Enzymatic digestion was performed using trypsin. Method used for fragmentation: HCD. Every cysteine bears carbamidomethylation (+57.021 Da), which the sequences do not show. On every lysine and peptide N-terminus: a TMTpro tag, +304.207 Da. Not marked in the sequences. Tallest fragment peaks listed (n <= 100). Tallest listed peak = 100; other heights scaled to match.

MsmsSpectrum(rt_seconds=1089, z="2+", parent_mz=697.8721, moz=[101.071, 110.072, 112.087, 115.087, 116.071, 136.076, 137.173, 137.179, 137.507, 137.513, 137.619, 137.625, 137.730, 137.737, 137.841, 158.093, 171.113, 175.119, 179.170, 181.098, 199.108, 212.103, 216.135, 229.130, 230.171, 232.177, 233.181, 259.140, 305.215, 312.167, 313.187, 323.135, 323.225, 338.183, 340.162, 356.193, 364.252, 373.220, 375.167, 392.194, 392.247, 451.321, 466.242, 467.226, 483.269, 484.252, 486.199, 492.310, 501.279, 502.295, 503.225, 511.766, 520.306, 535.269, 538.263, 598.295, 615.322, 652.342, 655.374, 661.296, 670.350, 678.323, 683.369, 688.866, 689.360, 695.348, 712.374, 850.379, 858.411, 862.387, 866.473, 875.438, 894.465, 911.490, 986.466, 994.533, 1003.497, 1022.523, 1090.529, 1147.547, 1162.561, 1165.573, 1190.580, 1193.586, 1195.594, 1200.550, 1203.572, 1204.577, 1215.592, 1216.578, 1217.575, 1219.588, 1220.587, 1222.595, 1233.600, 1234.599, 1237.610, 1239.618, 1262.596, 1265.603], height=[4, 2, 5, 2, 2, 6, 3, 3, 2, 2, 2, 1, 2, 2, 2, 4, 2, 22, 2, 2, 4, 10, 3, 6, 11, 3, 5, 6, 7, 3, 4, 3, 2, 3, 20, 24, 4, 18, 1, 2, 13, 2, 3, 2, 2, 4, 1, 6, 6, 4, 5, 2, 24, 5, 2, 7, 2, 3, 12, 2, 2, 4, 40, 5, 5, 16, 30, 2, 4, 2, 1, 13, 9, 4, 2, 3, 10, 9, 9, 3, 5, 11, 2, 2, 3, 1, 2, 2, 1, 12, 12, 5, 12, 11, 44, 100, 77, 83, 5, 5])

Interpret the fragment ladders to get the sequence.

The precursor m/z of 697.8721 at charge 2+ translates to a neutral mass of 1393.730 Da.

Start at 19.018 (water plus a proton) and follow the y series from the C-terminus:
y1 175.119: +156.101 = R
y3 373.220: +198.101 = possibly P + T (order not shown)
y4 501.279: +128.059 = Q
y5 615.322: +114.043 = N
y6 712.374: +97.052 = P
y7 875.438: +163.064 = Y
y8 1003.497: +128.059 = Q
The whole peptide (MH+) lies 391.24 above the last y ion, matching S with the terminal +304.21

Reading the b ions from the N-terminus, with a proton (1.007) as the start:
b1 392.247: +391.240 = S with the terminal +304.21
b2 520.306: +128.059 = Q
b3 683.369: +163.063 = Y
b5 894.465: +211.096 = possibly N + P (order not shown)
b6 1022.523: +128.058 = Q
What is left from the last b ion to MH+ less water: 354.20 = a gap of unknown composition

These singly charged ions give only part of the sequence: SQYPNQ{198.101}R.

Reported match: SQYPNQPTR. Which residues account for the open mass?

198.101 Da is PT, whose residues add up to 198.100.
Whole peptide: calculated 1393.727 Da, measured 1393.730.

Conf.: almost certain
Peak annotations:
101.07 → imm. Q
112.09 → imm. R-NH3
136.08 → imm. Y
158.09 → y1-NH3
175.12 → y1
259.14 → y2-NH3
305.22 → intact tag
340.16 → PNQ internal
356.19 → y3-NH3
364.25 → a1
373.22 → y3
375.17 → YPN internal
392.25 → b1
483.27 → y4-H2O
484.25 → y4-NH3
492.31 → a2
501.28 → y4
502.30 → b2-H2O
503.23 → QYPN internal
520.31 → b2
538.26 → PNQPT internal
598.30 → y5-NH3
615.32 → y5
655.37 → a3
683.37 → b3
688.87 → precursor-H2O 2+
689.36 → precursor-NH3 2+
695.35 → y6-NH3
712.37 → y6
858.41 → y7-NH3
866.47 → a5
875.44 → y7
894.47 → b5
986.47 → y8-NH3
994.53 → a6
1003.50 → y8
1022.52 → b6